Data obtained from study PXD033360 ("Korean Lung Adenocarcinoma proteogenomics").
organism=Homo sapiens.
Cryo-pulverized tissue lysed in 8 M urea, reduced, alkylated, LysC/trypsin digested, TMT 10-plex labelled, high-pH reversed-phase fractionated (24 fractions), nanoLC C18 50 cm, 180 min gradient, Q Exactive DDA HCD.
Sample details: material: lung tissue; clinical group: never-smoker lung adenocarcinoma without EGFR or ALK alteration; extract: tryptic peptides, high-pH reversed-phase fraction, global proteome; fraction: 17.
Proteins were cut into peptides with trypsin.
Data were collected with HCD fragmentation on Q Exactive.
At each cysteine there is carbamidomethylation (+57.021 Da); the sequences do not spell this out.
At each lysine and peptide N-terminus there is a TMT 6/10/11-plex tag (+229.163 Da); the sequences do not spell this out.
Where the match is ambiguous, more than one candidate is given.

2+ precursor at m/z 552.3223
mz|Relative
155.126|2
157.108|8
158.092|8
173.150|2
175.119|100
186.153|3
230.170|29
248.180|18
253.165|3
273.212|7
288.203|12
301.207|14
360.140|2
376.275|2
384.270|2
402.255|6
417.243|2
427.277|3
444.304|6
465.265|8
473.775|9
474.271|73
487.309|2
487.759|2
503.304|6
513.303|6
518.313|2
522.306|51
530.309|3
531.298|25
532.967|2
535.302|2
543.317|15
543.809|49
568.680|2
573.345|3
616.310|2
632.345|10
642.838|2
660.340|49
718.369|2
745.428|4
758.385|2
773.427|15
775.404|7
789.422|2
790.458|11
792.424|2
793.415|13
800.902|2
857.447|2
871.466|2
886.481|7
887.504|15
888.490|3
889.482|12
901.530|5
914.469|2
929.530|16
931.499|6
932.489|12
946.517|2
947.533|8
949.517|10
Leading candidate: ATEELRR (probable, 90%)
Modifications: only the fixed ones
Elemental formula: C43[13C]4H83N14[15N]O15
Theoretical neutral mass: 1102.6298 Da
Explained intensity: 54%
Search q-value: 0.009
Ions assigned:
y1-H2O 157.108
y1-NH3 158.092
y1 175.119
whole tag 230.170
a1 273.212
b1 301.207
TEE internal 360.140
b2 402.255
y3-NH3 427.277
y3 444.304
b6 2+ 465.265
a3 503.304
b3 531.298
precursor-H2O 2+ 543.317
precursor-NH3 2+ 543.809
y4 573.345
a4 632.345
b4 660.340
a5 745.428
b5 773.427
a6 901.530
b6 929.530